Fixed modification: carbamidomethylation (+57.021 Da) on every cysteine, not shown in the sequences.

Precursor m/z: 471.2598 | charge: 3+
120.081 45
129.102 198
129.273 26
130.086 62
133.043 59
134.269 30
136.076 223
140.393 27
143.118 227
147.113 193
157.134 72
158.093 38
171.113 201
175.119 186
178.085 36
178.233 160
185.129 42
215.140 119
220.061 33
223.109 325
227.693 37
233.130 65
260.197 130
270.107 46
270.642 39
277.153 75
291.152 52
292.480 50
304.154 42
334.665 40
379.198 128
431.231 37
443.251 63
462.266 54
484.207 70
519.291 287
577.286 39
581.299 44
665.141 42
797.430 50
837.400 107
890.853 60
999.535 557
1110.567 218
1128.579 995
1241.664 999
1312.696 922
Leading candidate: VAIENATGVRPER, very strong
Mods: none | Molecular formula: C59H102N20O20 | Theoretical neutral mass: 1410.7579 Da | Precursor mass error: -0.3 ppm | Intensity explained: 61% | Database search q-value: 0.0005 | Order taken from the database: A6-E12
Assigned peaks: a2 143.118, int(AI-CO) 157.134, y1-NH3 158.093, b2 171.113, y1 175.119, int(AI) 185.129, y8^2 443.251, b6-NH3 581.299, y7-NH3 797.430, y9 999.535, y10-H2O 1110.567, y10 1128.579, y11 1241.664, y12 1312.696

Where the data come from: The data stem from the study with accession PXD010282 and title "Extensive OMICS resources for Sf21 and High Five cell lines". The study covers Spodoptera frugiperda and Trichoplusia ni. Sample details: strain: High Five; material: cells; extract: tryptic peptides, high pH reversed-phase prefractionated; method: MaxQuant Andromeda peak list, HCD FTMS. The proteins had been digested by trypsin. The peak lists were processed by MaxQuant, which moves fragments of known charge to their 1+ m/z.